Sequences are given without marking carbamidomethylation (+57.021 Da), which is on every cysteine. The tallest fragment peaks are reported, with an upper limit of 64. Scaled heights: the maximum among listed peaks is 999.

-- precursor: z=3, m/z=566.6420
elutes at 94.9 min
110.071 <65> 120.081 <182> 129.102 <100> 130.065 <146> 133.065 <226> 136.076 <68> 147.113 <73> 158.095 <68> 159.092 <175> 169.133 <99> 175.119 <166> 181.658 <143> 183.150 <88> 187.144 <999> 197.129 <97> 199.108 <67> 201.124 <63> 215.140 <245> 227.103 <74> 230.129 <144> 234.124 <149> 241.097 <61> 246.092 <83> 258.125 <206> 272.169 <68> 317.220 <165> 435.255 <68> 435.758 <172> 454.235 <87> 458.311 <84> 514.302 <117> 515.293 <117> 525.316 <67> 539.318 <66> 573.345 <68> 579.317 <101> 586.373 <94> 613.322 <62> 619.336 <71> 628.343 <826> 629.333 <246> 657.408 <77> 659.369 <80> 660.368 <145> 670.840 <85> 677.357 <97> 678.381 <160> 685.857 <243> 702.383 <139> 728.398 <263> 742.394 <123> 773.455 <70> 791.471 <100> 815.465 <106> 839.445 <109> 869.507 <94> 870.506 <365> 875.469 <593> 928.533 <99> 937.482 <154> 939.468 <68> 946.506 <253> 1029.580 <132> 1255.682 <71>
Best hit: TLIDPETHLVFDGIK
Conf.: near certain, 99%
Mods: none | Calculated mass: 1696.9036 Da | Error: +0.3 ppm | Matched intensity: 45% | Bonds covered: 10 of 14 | Organism: Mycobacterium tuberculosis | Measured neutral mass: 1696.904 Da
Peaks accounted for: 110.07 immonium H, 120.08 immonium F, 129.10 y1-H2O, 147.11 y1, 187.14 a2, 197.13 b2-H2O, 199.11 int PE-CO, 215.14 b2, 227.10 int PE, 317.22 y3, 454.24 b8(2+), 515.29 y9(2+), 579.32 y5, 619.34 y11-H2O(2+), 628.34 y11(2+), 660.37 y6-H2O, 678.38 y6, 685.86 y12(2+), 742.39 y13(2+), 773.46 y7-H2O, 791.47 y7, 928.53 y8, 1029.58 y9, 1255.68 y11
Likely also present: WAFVDEIPR/2 at m/z 566.79, with 175.12 y1, 258.13 b2, 514.30 y4, 629.33 y5, 728.40 y6, 875.47 y7, 946.51 y8

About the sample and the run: Biological source: Mycobacterium tuberculosis H37Rv. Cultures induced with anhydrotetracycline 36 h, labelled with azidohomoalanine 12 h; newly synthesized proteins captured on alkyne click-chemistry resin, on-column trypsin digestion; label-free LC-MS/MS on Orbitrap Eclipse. Peptides were produced with trypsin as the protease. Run on Orbitrap Eclipse.